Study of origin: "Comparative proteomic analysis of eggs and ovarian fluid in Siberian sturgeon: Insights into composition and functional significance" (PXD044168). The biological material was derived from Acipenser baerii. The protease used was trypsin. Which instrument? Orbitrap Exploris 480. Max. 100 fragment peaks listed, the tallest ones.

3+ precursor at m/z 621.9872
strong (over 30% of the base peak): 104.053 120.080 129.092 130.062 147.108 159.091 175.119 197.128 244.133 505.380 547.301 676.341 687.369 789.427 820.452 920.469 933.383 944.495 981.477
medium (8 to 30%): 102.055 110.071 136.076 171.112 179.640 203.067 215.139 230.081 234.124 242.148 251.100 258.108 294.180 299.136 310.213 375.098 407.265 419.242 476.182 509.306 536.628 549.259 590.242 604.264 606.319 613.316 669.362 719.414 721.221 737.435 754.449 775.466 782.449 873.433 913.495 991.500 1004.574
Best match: KVTTEQWAMLEQMIR
Match confidence: 0.99
Other contenders: -
Elemental formula: C81H134N22O24S2
Calculated mass: 1862.9383 Da
Explained intensity: 38%
Bond coverage: 8 of 14
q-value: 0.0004
Precursor neutral mass: 1862.940 Da
Order not fixed by the main ion series: K1-Q6, M13-I14
Fragment annotation:
mz,ion
175.12,y1
419.24,y3
547.30,y4
676.34,y5
789.43,y6
920.47,y7
991.50,y8
687.37,b6
873.43,b7
944.50,b8
669.36,b6-H2O
102.06,Imm-E
104.05,Imm-M
159.09,Imm-W